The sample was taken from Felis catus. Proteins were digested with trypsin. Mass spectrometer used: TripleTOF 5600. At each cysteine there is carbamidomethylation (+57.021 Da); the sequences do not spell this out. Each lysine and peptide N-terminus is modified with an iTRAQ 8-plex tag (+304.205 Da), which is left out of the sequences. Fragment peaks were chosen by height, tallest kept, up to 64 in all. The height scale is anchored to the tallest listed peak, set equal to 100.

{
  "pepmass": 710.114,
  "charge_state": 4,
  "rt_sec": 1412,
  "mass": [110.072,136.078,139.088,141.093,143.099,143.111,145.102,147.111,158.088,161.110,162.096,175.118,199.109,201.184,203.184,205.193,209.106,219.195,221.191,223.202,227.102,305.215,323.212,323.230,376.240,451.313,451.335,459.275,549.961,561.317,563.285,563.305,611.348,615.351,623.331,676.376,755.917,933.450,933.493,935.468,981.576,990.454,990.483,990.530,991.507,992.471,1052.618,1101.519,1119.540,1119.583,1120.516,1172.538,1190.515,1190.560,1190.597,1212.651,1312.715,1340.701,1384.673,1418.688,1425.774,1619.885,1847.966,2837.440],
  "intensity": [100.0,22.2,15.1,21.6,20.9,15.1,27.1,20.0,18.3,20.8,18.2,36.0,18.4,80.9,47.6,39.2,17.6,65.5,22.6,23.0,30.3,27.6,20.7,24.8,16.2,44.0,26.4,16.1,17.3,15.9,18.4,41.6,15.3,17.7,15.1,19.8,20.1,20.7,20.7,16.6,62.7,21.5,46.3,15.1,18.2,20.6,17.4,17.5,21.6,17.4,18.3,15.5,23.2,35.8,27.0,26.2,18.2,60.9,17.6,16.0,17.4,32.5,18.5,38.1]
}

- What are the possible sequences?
  1) KEDACQLGHAEGPCLGMVTR, confident

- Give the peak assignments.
  175.12 (y1), 563.31 (y5), 676.38 (y6), 933.45 (y8), 990.48 (y9), 1119.54 (y10), 1190.56 (y11), 1384.67 (y13), 981.58 (b3), 1052.62 (b4), 1212.65 (b5), 1340.70 (b6), 755.92 (b8^2), 549.96 (b9^3), 1847.97 (b11), 1101.52 (y10-H2O), 1172.54 (y11-H2O), 1312.72 (a6), 2837.44 (parent), 110.07 (imm. H)